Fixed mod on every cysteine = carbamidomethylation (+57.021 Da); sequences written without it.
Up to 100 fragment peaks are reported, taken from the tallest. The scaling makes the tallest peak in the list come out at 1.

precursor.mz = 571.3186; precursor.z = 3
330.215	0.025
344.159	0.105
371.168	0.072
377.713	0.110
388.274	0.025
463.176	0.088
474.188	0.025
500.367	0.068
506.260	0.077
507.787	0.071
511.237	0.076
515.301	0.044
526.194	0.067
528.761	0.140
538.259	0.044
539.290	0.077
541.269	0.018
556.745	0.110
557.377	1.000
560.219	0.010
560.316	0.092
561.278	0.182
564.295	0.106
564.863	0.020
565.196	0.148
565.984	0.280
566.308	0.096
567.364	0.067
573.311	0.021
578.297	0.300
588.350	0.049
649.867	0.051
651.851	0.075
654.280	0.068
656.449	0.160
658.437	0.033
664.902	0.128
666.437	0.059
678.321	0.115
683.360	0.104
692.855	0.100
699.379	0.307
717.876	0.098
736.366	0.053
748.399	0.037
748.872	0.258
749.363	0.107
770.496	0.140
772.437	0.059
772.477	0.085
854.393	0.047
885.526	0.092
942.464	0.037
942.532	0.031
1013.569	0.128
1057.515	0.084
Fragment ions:
557.377	y5
656.449	y6
770.496	y7
885.526	y8
942.532	y9
1013.569	y10
699.379	b7
942.464	b10
528.761	b11^2
578.297	b12^2
683.360	y14-H2O^2
371.168	internal GQGQ
Assignment: KSLGQGQAGDNVGLLVR
P(correct): 0.90
Next best: -
Molecular formula: C72H126N24O24
Monoisotopic mass: 1710.9377 Da
Intensity explained: 41%
Cleavages seen: 6 of 16
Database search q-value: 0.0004
Protein's organism: Chlamydomonas reinhardtii

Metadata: The origin of the sample is Chlamydomonas reinhardtii. The sample: material: purified mitochondria; extract: immunoprecipitation eluate. Peptides were generated by digestion with trypsin. Data acquired on Q Exactive.